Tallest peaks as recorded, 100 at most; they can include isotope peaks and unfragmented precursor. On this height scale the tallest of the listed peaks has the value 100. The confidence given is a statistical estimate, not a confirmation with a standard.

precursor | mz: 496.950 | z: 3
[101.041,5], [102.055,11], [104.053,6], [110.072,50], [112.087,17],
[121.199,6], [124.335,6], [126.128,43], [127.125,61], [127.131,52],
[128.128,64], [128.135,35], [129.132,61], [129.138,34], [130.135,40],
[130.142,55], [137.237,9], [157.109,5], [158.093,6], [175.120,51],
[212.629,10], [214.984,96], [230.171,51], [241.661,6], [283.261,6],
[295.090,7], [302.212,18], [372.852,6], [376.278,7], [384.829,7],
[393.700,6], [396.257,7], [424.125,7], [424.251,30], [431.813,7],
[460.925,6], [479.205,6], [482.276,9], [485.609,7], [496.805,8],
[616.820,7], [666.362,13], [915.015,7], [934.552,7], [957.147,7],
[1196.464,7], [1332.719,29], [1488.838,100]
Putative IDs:
1. [TMT6plex]-GHMTTEAK[TMT6plex]R: 0.95
Mods: a TMT 6/10/11-plex tag on the N-terminus and a TMT 6/10/11-plex tag on K8 | Calculated monoisotopic mass: 1487.8284 Da | Matched intensity: 74% | Backbone bonds with an ion: 4 of 8 | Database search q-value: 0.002 | Species: Homo sapiens | Observed mass: 1487.828 Da
What each peak is: 175.12 is y1 | 302.21 is y3²⁺ | 934.55 is y6 | 424.25 is b2 | 212.63 is b2²⁺ | 157.11 is y1-H2O | 158.09 is y1-NH3 | 396.26 is a2 | 1488.84 is precursor | 102.06 is immonium E | 104.05 is immonium M | 110.07 is immonium H | 112.09 is immonium R-NH3 | 230.17 is tag ion | 126.13 is reporter ion | 127.13 is reporter ion | 127.13 is reporter ion | 128.13 is reporter ion | 128.14 is reporter ion | 129.13 is reporter ion | 129.14 is reporter ion | 130.14 is reporter ion | 130.14 is reporter ion

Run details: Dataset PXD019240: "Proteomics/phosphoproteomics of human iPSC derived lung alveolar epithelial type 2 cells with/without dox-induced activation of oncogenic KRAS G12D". Taxon: Homo sapiens. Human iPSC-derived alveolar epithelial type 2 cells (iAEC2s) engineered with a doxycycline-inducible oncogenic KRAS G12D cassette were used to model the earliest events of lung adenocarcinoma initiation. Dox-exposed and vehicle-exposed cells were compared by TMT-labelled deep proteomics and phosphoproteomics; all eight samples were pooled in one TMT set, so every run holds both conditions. Experimental condition: strain: iPSC line with NKX2-1 GFP and SFTPC tdTomato reporters; material: iPSC-derived alveolar epithelial type 2 cells; genotype: doxycycline-inducible KRAS G12D in AAVS1; extract: whole proteome; tmt mix: doxycycline vs vehicle. Protease: trypsin. Source instrument: Q Exactive HF-X. Charge deconvolution was applied to those fragments whose charge was readable.